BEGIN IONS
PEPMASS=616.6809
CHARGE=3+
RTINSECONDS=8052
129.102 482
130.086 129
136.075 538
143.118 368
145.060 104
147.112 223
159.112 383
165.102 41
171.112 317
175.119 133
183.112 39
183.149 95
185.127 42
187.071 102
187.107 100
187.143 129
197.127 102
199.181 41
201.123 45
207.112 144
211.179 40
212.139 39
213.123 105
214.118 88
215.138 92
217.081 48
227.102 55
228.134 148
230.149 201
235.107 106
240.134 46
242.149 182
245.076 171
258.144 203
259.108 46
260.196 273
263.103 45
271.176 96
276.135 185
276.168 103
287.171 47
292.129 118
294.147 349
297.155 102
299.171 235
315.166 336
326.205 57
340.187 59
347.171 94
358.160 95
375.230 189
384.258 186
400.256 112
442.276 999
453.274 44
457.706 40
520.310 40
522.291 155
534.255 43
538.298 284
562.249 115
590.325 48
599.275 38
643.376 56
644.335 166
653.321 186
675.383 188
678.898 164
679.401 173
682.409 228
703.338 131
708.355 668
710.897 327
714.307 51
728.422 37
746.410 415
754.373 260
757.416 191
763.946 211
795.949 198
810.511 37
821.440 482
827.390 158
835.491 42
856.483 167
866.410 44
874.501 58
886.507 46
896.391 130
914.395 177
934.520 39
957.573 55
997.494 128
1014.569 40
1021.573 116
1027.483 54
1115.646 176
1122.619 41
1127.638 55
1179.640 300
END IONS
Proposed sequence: SGIGIAGIGTFKPELIM(+15.99)K
Confidence: near certain
Close rivals: n/a
Modifications: oxidation on M17
Molecular formula: C84H142N20O24S
Precursor mass error: -1.0 ppm
Explained intensity: 39%
Organism: Saccharomyces cerevisiae
Observed mass: 1847.021 Da
Marked peaks:
- 147.11: y1
- 294.15: y2
- 520.31: y4
- 746.41: y6
- 874.50: y7
- 1021.57: y8
- 1122.62: y9
- 1179.64: y10
- 590.33: y10^2+
- 675.38: y12^2+
- 710.90: y13^2+
- 795.95: y15^2+
- 145.06: b2
- 258.14: b3
- 315.17: b4
- 129.10: y1-H2O
- 130.09: y1-NH3
- 276.14: y2-H2O
- 682.41: y6-CH4SO
- 810.51: y7-CH4SO
- 957.57: y8-CH4SO
- 1115.65: y10-CH4SO
- 643.38: y12-CH4SO^2+
- 678.90: y13-CH4SO^2+
- 763.95: y15-CH4SO^2+
- 240.13: b3-H2O
- 297.16: b4-H2O
- 538.30: b7-H2O
- 230.15: a3
- 287.17: a4
- 228.13: int. GIG
- 242.15: int. GIA
- 299.17: int. GIAG
- 340.19: int. PEL
- 679.40: y13-CH4SO^2+ isotope

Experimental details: Source species: Saccharomyces cerevisiae. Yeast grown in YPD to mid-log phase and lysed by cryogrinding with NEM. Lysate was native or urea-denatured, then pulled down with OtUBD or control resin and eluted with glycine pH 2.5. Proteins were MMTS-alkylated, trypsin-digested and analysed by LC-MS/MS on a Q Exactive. Digestion was done with trypsin. MS instrument: Q Exactive.